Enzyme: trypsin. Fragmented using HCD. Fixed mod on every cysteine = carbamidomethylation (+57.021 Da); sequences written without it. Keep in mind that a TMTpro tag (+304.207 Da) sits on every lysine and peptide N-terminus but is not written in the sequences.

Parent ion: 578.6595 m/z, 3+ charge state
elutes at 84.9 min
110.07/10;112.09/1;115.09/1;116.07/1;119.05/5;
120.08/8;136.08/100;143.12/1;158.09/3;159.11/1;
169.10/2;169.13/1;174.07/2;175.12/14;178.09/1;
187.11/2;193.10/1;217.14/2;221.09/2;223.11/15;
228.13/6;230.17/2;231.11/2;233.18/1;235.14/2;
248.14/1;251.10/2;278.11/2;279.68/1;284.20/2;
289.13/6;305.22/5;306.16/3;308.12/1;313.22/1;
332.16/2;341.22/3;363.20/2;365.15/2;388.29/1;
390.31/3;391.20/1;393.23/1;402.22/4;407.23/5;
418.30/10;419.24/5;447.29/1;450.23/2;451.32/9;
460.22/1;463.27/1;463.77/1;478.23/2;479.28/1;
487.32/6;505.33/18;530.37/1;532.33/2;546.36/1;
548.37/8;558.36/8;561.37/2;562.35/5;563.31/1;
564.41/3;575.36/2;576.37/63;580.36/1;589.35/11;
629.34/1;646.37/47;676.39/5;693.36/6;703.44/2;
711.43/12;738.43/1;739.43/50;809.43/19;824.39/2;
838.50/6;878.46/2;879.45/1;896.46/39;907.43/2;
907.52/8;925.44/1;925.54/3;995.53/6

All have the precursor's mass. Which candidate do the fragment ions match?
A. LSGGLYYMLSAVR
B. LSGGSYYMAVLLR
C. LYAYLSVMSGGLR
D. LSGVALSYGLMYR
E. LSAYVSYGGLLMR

Answer: E

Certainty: 0.99
Explained peaks: 136.08 imm Y, 576.37 b3+, 739.43 b4+, 646.37 y6+, 896.46 y8+, 809.43 y7+, 505.33 b2+, 223.11 int. SY-CO, 175.12 y1+, 711.43 a4+, 589.35 y5+, 418.30 b1+, 907.52 b6-H2O+, 548.37 a3+, 558.36 b3-H2O+, 289.13 y2-NH3+, 228.13 int. GGL, 995.53 y9+, 838.50 b5+, 487.32 b2-H2O+, 419.24 y3+, 305.22 cleaved tag, 402.22 y3-NH3+, 390.31 a1+, 306.16 y2+, 341.22 int. GGLL, 925.54 b6+, 158.09 y1-NH3+, 251.10 int. SY, 187.11 int. VS, 532.33 y4+, 878.46 y8-H2O+, 278.11 int. YGG, 365.15 int. SYGG, 284.20 int. GLL, 221.09 int. YG, 169.10 int. VS-H2O, 879.45 y8-NH3+, 112.09 imm R-NH3, 629.34 y6-NH3+, 159.11 int. VS-CO, 193.10 int. YG-CO, 391.20 int. YGGL, 308.12 int. SYG